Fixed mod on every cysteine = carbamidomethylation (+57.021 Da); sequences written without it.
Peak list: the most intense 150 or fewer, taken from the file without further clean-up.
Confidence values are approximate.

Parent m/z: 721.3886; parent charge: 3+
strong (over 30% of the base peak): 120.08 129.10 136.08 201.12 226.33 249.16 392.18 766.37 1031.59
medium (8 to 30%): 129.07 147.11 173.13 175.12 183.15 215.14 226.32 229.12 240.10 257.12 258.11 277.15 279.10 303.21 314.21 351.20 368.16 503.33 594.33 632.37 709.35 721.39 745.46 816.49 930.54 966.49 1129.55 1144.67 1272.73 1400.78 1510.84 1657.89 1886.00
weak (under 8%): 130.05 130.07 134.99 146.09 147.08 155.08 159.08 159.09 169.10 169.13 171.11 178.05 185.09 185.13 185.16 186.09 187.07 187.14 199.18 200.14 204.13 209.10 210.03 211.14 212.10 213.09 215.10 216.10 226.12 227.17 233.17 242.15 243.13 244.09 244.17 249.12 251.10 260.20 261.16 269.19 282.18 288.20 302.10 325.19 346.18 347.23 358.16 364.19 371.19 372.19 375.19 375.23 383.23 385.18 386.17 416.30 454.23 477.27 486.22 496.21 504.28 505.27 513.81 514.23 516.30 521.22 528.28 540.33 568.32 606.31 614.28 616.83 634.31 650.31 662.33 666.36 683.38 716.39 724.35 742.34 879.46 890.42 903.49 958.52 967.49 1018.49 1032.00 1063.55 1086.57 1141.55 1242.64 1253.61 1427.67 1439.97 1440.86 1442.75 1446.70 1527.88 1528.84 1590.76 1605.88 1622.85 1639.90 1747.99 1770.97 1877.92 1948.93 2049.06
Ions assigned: 129.10 y1-H2O; 136.08 Imm-Y; 147.11 y1; 173.13 int. SI-CO; 185.13 int. AL; 186.09 int. NA; 187.14 int. IT-CO; 200.14 y3-NH3^2; 201.12 int. SI; 215.14 int. IT; 216.10 int. TN; 229.12 int. DI; 240.10 int. EQ-H2O; 242.15 int. QI; 243.13 int. IE; 249.16 a2; 251.10 int. YD-CO; 257.12 int. QQ; 258.11 int. EQ; 277.15 b2; 279.10 int. YD; 303.21 y2; 358.16 int. DIE; 364.19 a3; 368.16 int. EQQ-H2O; 371.19 int. IEQ; 385.18 int. QQQ; 386.17 int. EQQ; 392.18 b3; 416.30 y3; 477.27 a4; 486.22 int. DIEQ; 503.33 y4; 505.27 b4; 514.23 int. EQQQ; 516.30 y9^2; 521.22 int. YDIE; 606.31 a5; 632.37 y5; 634.31 b5; 745.46 y6; 816.49 y7; 890.42 b7; 930.54 y8; 1018.49 b8; 1031.59 y9; 1144.67 y10; 1272.73 y11; 1400.78 y12; 1510.84 y13-H2O; 1528.84 y13; 1657.89 y14; 1770.97 y15; 1886.00 y16; 2049.06 y17
Sequence: LYDIEQQQITNALESIRK (confident, 99%)
Elemental formula: C94H156N26O32; Intensity explained: 61%; Backbone bonds with an ion: 17 of 17; Protein: Lambda-crystallin homolog (Cryl1, Q811X6); Observed mass: 2161.144 Da; Order not fixed by the main ion series: none

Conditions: Species of origin: Rattus norvegicus. Visual cortex homogenized in 8 M urea, reduced, alkylated, trypsin digested, C18 cleanup; nanoLC on PepMap Neo C18 with Orbitrap Exploris 480, positive mode, DDA (90 min gradient) and DIA (60 min, variable 8 m/z windows). Conditions of this sample: strain: Brown Norway; material: visual cortex; treatment: orchiectomy. The peptides come from proteins digested with trypsin. Instrument | Orbitrap Exploris 480.